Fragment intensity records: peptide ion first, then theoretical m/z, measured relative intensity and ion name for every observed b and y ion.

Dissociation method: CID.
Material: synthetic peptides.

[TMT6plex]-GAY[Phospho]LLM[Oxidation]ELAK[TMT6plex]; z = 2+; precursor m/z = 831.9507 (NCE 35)
287.192 10 b1
358.229 12 b2
376.276 100 y1
418.741 1 y5++
447.313 38 y2
475.283 12 y6++
531.825 2 y7++
560.397 47 y3
601.258 19 b3
688.859 19 y9++
689.440 30 y4
714.343 34 b4
836.475 3 y5
949.559 14 y6
974.462 21 b6
1062.643 14 y7
1103.505 26 b7
1216.589 27 b8
1287.626 33 b9
1305.673 12 y8
1376.710 10 y9

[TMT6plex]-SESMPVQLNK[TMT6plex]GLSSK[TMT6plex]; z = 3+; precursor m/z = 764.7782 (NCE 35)
317.202 6 b1
376.276 10 y1
446.245 19 b2
463.308 10 y2
533.277 24 b3
539.355 9 y6++
550.340 26 y3
596.377 16 y7++
652.919 11 y8++
663.424 10 y4
664.317 46 b4
716.948 11 y9++
720.445 39 y5
786.945 30 b10++
815.455 100 b11++
860.439 13 b6
871.997 30 b12++
880.529 17 y12++
915.513 19 b13++
924.045 41 y13++
959.029 4 b14++
988.497 29 b7
1077.703 6 y6
1101.581 6 b8
1191.746 9 y7
1215.624 6 b9
1304.830 4 y8
1432.889 1 y9
1629.010 1 y11

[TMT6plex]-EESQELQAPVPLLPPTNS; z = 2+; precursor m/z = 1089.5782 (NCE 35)
418.193 3 y4
515.246 100 y5
628.330 18 y6
832.389 3 b5
838.467 72 y8
945.473 6 b6
1034.588 32 y10
1073.531 19 b7
1105.625 13 y11
1144.568 41 b8
1233.684 5 y12
1340.690 76 b10
1346.768 2 y13
1550.826 17 b12
1663.910 79 b13

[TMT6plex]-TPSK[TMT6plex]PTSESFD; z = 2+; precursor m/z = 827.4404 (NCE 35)
281.113 2 y2
331.218 33 b1
368.145 1 y3
428.271 3 b2
485.310 3 b5++
497.188 2 y4
515.303 6 b3
535.834 9 b6++
570.293 8 y8++
579.350 18 b7++
584.220 4 y5
613.809 9 y9++
643.871 100 b8++
662.335 33 y10++
685.268 4 y6
687.387 68 b9++
760.922 89 b10++
782.320 34 y7
872.561 23 b4
969.613 1 b5
1070.661 3 b6
1139.578 5 y8
1157.693 1 b7
1226.610 3 y9
1286.736 1 b8
1323.663 84 y10

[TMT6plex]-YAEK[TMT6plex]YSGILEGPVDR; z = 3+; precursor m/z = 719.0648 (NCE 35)
393.234 6 b1
464.271 3 b2
475.789 9 b4++
486.267 4 y4
543.289 55 y5
557.321 9 b5++
593.313 9 b3
600.837 16 b6++
629.348 20 b7++
672.331 25 y6
685.890 41 b8++
742.432 24 b9++
781.941 16 y12++
785.415 13 y7
806.953 100 b10++
835.464 24 b11++
846.462 5 y13++
881.980 19 y14++
898.499 3 y8
933.524 8 b13++
955.521 10 y9
991.038 81 b14++
1042.553 6 y10
1205.616 3 y11
1370.772 3 b8
1483.856 1 b9

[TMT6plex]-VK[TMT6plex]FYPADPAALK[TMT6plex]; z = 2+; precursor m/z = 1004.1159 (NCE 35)
376.276 9 y1
489.360 7 y2
560.397 6 y3
631.434 1 y4
640.376 5 b7++
686.497 7 b2
724.421 1 b9++
728.487 97 y5
759.940 2 b10++
816.482 1 b11++
833.565 9 b3
840.000 8 y11++
843.514 2 y6
996.628 5 b4
1011.604 5 y8
1164.718 2 b6
1174.667 4 y9
1279.745 100 b7
1321.735 5 y10
1447.835 3 b9
1518.872 4 b10
1631.956 5 b11
1678.993 1 y11

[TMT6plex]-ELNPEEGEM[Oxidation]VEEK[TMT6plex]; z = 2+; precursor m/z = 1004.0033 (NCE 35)
359.213 18 b1
376.276 31 y1
472.297 28 b2
505.318 37 y2
586.340 100 b3
634.361 24 y3
683.393 8 b4
711.337 2 y10++
733.429 14 y4
768.358 3 y11++
812.435 31 b5
824.901 1 y12++
880.465 27 y5
941.478 76 b6
1066.529 40 y7
1127.542 24 b8
1195.571 20 y8
1274.577 8 b9
1324.614 2 y9
1373.646 14 b10
1421.667 71 y10
1502.688 25 b11
1535.710 13 y11
1631.731 25 b12
1648.794 11 y12

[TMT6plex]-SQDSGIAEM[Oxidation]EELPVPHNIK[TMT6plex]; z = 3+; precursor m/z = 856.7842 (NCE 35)
370.734 6 y4++
376.276 35 y1
419.261 55 y5++
445.261 3 b2
489.360 19 y2
517.321 29 y7++
560.288 26 b3
603.403 39 y3
638.385 3 y9++
702.906 10 y10++
704.341 10 b5
740.462 10 y4
776.424 6 y11++
817.425 55 b6
837.514 100 y5
840.945 10 y12++
876.464 3 y13++
888.462 26 b7
936.583 6 y6
983.475 13 b16++
1005.032 13 y16++
1017.505 39 b8
1033.636 81 y7
1040.496 13 b17++
1062.546 3 y17++
1097.038 10 b18++
1126.575 3 y18++
1146.720 6 y8
1164.540 10 b9
1293.583 3 b10
1422.626 16 b11
1535.710 26 b12
1731.831 16 b14

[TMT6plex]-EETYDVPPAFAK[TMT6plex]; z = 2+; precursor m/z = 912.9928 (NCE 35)
359.213 4 b1
376.276 5 y1
447.313 5 y2
488.255 6 b2
589.303 5 b3
594.381 6 y3
665.418 4 y4
733.890 1 y11++
752.366 5 b4
762.471 11 y5
859.524 95 y6
867.393 100 b5
958.592 41 y7
966.462 57 b6
1063.515 3 b7
1073.619 7 y8
1231.604 3 b9
1236.683 4 y9
1337.730 4 y10
1378.673 2 b10
1449.710 2 b11
1466.773 1 y11